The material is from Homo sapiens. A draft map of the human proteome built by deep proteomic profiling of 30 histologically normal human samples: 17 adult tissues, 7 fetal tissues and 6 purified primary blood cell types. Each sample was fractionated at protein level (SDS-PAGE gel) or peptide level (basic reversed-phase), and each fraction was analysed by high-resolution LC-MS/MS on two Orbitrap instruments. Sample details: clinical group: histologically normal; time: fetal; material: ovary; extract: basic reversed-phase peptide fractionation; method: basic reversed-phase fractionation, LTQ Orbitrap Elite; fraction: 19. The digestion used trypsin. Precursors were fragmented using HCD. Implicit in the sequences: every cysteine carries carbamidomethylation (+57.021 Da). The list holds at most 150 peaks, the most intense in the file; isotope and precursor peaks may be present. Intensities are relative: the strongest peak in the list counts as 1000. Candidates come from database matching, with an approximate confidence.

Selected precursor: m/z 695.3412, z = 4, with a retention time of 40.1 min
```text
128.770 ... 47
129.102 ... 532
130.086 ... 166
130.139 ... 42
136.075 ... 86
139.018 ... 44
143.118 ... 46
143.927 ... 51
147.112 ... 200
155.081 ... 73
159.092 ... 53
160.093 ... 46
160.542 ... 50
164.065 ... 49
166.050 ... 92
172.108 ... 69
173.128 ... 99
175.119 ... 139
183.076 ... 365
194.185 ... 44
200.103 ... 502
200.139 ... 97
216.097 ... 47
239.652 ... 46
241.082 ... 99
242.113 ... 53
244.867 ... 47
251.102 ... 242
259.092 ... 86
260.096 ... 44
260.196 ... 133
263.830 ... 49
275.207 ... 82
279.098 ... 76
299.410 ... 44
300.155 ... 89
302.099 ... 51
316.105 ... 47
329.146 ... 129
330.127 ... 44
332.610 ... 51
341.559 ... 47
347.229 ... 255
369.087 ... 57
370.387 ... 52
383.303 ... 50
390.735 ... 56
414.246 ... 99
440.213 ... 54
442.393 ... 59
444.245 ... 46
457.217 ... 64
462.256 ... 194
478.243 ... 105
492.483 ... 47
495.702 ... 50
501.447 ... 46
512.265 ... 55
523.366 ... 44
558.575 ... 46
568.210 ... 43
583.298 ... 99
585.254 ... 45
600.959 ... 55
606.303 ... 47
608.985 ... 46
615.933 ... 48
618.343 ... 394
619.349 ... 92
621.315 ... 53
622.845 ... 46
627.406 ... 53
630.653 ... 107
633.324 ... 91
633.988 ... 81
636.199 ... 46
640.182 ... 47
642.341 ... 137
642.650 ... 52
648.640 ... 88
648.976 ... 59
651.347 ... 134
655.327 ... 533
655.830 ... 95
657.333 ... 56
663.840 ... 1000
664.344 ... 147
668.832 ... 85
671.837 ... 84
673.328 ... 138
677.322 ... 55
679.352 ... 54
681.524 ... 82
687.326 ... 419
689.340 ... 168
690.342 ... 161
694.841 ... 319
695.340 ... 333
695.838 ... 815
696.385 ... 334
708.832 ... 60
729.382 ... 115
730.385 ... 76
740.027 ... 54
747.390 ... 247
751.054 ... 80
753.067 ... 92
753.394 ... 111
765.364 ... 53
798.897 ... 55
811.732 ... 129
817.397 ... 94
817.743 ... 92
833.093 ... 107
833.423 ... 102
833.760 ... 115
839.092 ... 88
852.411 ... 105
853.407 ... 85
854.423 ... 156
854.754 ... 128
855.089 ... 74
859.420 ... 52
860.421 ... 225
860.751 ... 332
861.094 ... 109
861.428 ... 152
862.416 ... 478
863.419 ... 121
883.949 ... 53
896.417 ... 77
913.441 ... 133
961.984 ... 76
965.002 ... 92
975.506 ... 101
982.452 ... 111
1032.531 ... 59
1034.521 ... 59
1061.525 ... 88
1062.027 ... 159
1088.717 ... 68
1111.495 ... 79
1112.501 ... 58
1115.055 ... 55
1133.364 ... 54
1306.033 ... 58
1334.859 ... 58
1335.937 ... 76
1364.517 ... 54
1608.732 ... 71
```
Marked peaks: 147.112 (y1+) | 260.196 (y2+) | 347.229 (y3+) | 462.256 (y4+) | 618.343 (y6+) | 747.390 (y7+) | 862.416 (y8+) | 975.506 (y9+) | 1032.531 (y10+) | 1061.525 (y19++) | 817.397 (y22+++) | 860.421 (y23+++) | 200.103 (b2+) | 329.146 (b3+) | 740.027 (b20+++) | 129.102 (y1-H2O+) | 130.086 (y1-NH3+) | 444.245 (y4-H2O+) | 729.382 (y7-H2O+) | 183.076 (b2-NH3+) | 172.108 (a2+) | 695.340 (parent++++) | 300.155 (ELG internal) | 302.099 (DEG internal) | 330.127 (EEA internal) | 414.246 (RKE internal) | 619.349 (y6+ 13C) | 730.385 (y7-H2O+ 13C) | 860.751 (y23+++ 13C) | 863.419 (y8+ 13C) | 1062.027 (y19++ 13C)
Potential peptides: {"AQEEAKEAEM[Oxidation]SRKELGLDEGVDSLK": "99%"}
Elemental formula: C114H192N32O46S
Theoretical neutral mass: 2777.3389 Da
Error: -1.2 ppm
Explained intensity: 33%
From protein: DnaJ homolog subfamily C member 9 (DNAJC9, Q8WXX5)
Organism: Homo sapiens
Neutral mass: 2777.336 Da
Order not fixed by the main ion series: A1-Q2, E4-K6, E7-L15